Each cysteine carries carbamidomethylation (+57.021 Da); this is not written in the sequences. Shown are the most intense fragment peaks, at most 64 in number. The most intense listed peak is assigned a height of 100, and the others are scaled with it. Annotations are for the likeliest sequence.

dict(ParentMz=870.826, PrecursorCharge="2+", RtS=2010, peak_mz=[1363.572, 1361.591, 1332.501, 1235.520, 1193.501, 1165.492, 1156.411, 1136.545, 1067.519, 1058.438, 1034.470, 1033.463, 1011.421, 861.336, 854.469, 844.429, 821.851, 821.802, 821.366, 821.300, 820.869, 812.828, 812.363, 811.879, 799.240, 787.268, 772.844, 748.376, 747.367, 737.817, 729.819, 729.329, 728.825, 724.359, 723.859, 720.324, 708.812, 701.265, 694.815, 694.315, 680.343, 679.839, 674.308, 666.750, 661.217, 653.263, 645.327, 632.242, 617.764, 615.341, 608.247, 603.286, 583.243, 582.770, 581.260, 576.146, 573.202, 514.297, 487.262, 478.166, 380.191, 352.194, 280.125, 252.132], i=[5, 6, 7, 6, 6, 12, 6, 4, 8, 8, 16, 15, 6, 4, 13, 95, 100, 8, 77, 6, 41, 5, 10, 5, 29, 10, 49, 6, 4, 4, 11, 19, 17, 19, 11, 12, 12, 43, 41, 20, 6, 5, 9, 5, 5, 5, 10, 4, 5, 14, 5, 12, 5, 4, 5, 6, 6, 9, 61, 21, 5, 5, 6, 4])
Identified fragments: [(478.166, "b5-H3PO4"), (487.262, "y4"), (576.146, "b5"), (583.243, "y10²⁺"), (617.764, "y11-H3PO4²⁺"), (632.242, "b7-H3PO4"), (666.750, "y11²⁺"), (674.308, "y12-H3PO4²⁺"), (747.367, "y6"), (799.240, "b8-H3PO4"), (821.851, "parent-H3PO4²⁺"), (844.429, "y7"), (1011.421, "y8"), (1067.519, "y10-H3PO4"), (1156.411, "b11-H3PO4"), (1165.492, "y10"), (1332.501, "y11")]
Potential peptides:
- AGS[+79.9663]IS[+79.9663]PGS[+79.9663]PPYPQSR: 95%
Mods: phosphorylation on S3, phosphorylation on S5 and phosphorylation on S8
Calculated monoisotopic mass: 1739.6358 Da
Share of listed intensity explained: 39%
Cleavages seen: 6 of 14
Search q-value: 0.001
Source protein: Tensin-2 (TNS2, Q63HR2)
Measured neutral mass: 1739.637 Da

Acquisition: Biological source: Homo sapiens. Proteins were cut into peptides with trypsin. Analysis was carried out on autoflex.